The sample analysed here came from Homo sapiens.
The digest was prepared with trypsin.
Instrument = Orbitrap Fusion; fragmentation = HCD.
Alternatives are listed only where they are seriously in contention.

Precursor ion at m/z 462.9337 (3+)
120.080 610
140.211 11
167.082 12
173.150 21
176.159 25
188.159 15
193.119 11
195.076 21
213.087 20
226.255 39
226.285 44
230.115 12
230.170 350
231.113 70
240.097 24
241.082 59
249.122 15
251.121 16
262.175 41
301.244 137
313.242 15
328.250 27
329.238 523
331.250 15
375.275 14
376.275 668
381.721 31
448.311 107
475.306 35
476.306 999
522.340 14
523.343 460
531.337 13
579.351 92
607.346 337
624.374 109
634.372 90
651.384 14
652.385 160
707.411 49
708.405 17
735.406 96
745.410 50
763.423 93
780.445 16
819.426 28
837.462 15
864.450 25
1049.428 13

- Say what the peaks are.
  376.275 y1 | 523.343 y2 | 262.175 y2(2+) | 652.385 y3 | 780.445 y4 | 329.238 b1 | 476.306 b2 | 607.346 b3 | 735.406 b4 | 864.450 b5 | 634.372 y3-18 | 763.423 y4-17 | 381.721 y4-18(2+) | 301.244 a1 | 448.311 a2 | 579.351 a3 | 707.411 a4 | 120.080 F immonium | 230.170 cleaved tag

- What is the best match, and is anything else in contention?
  (tmt)-VFMQEFK(tmt) 99%

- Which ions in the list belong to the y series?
  y1, y2, y3 and y4.

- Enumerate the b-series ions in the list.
  b1, b2, b3, b4 and b5.

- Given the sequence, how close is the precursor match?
  Calculated m/z: 462.9334; error: +0.7 ppm.